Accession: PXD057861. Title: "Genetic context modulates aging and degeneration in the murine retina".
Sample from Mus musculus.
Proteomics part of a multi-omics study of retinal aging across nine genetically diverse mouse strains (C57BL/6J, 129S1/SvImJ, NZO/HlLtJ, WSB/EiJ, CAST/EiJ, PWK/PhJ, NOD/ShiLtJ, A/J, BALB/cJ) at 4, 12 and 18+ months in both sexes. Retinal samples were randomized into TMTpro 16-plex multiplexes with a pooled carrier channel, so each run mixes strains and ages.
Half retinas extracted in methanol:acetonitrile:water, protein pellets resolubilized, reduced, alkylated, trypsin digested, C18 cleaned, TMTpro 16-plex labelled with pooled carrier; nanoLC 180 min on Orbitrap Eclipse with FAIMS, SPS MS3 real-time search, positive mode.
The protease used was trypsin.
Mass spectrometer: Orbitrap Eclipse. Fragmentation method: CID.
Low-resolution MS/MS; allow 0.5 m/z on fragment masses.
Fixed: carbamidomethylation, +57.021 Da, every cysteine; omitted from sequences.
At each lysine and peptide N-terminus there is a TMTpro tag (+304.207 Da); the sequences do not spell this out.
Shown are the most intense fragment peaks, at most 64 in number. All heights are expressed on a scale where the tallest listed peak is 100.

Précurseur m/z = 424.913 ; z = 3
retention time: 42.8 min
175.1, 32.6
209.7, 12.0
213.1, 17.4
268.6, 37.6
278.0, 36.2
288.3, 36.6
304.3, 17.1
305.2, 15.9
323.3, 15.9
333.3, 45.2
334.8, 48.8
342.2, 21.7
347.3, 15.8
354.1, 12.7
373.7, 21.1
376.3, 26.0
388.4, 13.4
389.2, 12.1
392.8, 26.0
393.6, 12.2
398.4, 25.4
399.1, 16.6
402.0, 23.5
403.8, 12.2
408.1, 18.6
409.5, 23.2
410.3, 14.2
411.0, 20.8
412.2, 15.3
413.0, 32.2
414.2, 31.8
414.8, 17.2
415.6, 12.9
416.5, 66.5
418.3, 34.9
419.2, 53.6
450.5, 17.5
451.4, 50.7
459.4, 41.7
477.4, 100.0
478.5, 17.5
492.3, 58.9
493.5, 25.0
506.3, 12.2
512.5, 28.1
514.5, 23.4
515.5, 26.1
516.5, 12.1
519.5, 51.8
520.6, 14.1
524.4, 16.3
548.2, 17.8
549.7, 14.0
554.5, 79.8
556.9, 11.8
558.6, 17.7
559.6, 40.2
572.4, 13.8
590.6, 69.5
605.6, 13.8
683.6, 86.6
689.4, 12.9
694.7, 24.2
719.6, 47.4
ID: ATLEEHLR - very high, 99%
Elemental formula: C49[13C]7H94N14[15N]2O17 | Calculated mass: 1271.7158 Da | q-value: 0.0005 | Species: Mus musculus | Precursor neutral mass: 1271.717 Da
What each peak is: 477.4 (b2) | 683.6 (y5) | 554.5 (y4) | 590.6 (b3) | 419.2 (parent-H2O+++) | 719.6 (b4) | 288.3 (y2) | 278.0 (y4++) | 175.1 (y1) | 376.3 (b1) | 478.5 (b2 iso1) | 399.1 (y6++)